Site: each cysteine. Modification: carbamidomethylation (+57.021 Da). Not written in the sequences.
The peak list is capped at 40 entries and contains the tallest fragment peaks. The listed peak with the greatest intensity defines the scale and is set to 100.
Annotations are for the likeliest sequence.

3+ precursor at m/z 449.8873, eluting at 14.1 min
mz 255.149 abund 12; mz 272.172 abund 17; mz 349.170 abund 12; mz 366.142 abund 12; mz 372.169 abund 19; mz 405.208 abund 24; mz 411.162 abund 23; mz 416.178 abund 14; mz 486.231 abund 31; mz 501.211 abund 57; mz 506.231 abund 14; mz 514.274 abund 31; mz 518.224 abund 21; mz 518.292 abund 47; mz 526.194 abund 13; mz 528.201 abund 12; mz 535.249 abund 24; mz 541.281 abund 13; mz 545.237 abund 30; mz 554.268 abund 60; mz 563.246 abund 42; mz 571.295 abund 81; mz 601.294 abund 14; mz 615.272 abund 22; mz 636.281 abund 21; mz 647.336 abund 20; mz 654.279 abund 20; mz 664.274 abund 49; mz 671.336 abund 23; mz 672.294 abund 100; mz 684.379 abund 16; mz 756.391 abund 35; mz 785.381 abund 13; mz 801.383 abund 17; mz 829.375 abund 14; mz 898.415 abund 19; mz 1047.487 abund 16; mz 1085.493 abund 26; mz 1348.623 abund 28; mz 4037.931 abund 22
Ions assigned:
* 272.172 = y2
* 514.274 = y4
* 571.295 = y5
* 684.379 = y6
* 372.169 = b3
* 501.211 = b4
* 664.274 = b5
* 554.268 = y5-17
* 636.281 = a5
Proposed peptide: YAHEYLGNQPR, probability 0.99
Modified residues: none; Elemental formula: C60H86N18O18; Theoretical neutral mass: 1346.6367 Da; Mass error: +2.5 ppm; Intensity explained: 33%; Bond coverage: 6 of 10; Residues the ladder does not order: Y1-H3, N8-Q9, P10-R11

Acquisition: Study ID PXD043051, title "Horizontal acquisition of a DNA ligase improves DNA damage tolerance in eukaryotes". Sample species: Adineta vaga. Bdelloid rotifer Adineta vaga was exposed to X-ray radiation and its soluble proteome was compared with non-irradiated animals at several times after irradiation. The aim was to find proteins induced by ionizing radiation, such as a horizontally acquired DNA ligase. The sample: material: whole animal soluble protein extract. Digestion was done with trypsin. The spectra were recorded on timsTOF Pro.